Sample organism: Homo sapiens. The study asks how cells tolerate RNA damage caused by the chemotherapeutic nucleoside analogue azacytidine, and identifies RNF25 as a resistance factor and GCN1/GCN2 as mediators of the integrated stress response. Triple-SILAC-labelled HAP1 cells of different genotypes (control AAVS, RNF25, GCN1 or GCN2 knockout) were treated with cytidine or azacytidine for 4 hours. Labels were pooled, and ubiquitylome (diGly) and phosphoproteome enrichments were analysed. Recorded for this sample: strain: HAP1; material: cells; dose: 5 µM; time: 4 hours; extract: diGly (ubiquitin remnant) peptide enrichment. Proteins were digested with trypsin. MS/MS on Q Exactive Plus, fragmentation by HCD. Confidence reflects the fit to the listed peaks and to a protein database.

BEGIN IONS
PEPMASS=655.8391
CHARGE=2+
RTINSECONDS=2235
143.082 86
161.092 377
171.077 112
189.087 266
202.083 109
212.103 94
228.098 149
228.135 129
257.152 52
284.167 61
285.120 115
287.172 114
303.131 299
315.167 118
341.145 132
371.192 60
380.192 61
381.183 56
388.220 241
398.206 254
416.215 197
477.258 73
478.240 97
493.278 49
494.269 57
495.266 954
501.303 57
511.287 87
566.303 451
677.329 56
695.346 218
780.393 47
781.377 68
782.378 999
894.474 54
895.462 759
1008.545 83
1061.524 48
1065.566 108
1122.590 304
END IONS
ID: TSGGLLSEAPNEK[+8.0142]
Probability: 99%
Mods: a heavy SILAC label on K13; Error: +2.4 ppm; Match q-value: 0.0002; Protein: Ribosome biogenesis protein NOP53 (NOP53, Q9NZM5); Protein positions: 73-85; Neutral mass: 1309.664 Da; Residues the ladder does not order: T1-S2, P10-N11, E12-K13
Peak labels: [(782.378, "y7"), (495.266, "y4"), (895.462, "y8"), (566.303, "y5"), (161.092, "a2"), (1122.590, "y11"), (303.131, "b4"), (189.087, "b2"), (388.220, "a5"), (695.346, "y6"), (416.215, "b5"), (228.098, "b3-H2O"), (341.145, "PNE internal"), (228.135, "GGL internal"), (315.167, "SGGL internal"), (285.120, "b4-H2O"), (171.077, "b2-H2O"), (202.083, "SGG internal"), (1065.566, "y10"), (478.240, "y4-NH3"), (212.103, "PN internal"), (511.287, "b6-H2O"), (1008.545, "y9"), (477.258, "y4-H2O"), (284.167, "y2"), (677.329, "y6-H2O"), (381.183, "y3-NH3")]